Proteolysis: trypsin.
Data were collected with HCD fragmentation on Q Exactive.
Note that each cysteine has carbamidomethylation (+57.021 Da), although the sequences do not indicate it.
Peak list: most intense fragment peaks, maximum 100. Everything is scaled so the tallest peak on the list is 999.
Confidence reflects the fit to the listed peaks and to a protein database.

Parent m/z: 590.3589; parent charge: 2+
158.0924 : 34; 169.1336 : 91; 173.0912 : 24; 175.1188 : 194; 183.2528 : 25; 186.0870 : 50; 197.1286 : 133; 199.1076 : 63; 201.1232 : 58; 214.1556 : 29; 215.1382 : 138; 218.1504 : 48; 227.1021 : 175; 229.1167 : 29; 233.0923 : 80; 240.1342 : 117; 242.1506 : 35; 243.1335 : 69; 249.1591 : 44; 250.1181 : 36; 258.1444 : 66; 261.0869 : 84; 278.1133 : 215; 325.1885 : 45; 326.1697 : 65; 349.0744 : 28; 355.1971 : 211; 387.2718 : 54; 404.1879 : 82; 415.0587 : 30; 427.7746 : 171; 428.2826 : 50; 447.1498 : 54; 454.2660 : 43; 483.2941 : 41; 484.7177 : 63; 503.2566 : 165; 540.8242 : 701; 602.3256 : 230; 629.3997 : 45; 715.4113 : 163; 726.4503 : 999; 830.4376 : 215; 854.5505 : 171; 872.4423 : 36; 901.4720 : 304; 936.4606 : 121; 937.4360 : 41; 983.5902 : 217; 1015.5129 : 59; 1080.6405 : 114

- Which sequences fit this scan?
  VPEKPLEVLR - 99%

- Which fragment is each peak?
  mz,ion
175.1188,y1
387.2718,y3
629.3997,y5
726.4503,y6
854.5505,y7
427.7746,y7 2+
983.5902,y8
1080.6405,y9
540.8242,y9 2+
197.1286,b2
326.1697,b3
454.2660,b4
158.0924,y1-NH3
483.2941,y8-H2O 2+
169.1336,a2
199.1076,internal-PE-CO
201.1232,internal-EV-CO
215.1382,internal-LE-CO
227.1021,internal-PE
229.1167,internal-EV
240.1342,internal-EK-H2O
243.1335,internal-LE
258.1444,internal-EK
355.1971,internal-PEK
Probable second peptide in the scan: YNADLVVNDR, 2+, precursor 589.79. Ions: b2 278.1133, y3 404.1879, y4 503.2566, y5 602.3256, y6 715.4113, y7 830.4376, y8 901.4720, y9 1015.5129